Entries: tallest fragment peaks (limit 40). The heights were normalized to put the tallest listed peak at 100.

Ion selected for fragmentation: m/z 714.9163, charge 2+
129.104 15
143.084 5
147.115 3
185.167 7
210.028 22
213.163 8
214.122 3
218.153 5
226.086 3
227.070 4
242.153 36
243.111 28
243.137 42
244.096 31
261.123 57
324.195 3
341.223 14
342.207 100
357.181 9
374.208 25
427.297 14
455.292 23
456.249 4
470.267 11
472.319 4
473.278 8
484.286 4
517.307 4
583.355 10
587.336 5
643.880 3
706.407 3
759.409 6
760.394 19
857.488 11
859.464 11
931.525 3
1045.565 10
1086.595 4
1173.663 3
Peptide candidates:
* AAIKNETALGLEAK, 99%
PTMs: none
Formula: C62H109N17O21
Share of listed intensity explained: 16%
Cleavages seen: 7 of 13
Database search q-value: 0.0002
Protein: Adenylate kinase (adk, A0AAW9JXV1)
Protein positions: 37-50
Precursor neutral mass: 1427.818 Da
Interpreted peaks: [(242.153, "internal ALG"), (129.104, "y1-H2O"), (1045.565, "y10"), (587.336, "y11++"), (143.084, "b2"), (218.153, "y2"), (517.307, "y5"), (147.115, "y1"), (1173.663, "y11"), (643.880, "y12++"), (706.407, "prec-NH3++"), (931.525, "y9")]

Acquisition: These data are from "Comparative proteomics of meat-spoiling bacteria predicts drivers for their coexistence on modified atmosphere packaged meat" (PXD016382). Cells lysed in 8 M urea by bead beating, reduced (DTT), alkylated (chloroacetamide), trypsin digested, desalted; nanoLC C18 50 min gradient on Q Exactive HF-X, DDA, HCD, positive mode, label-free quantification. The sample was digested using trypsin. Spectra were acquired by HCD fragmentation; the instrument was Q Exactive HF-X.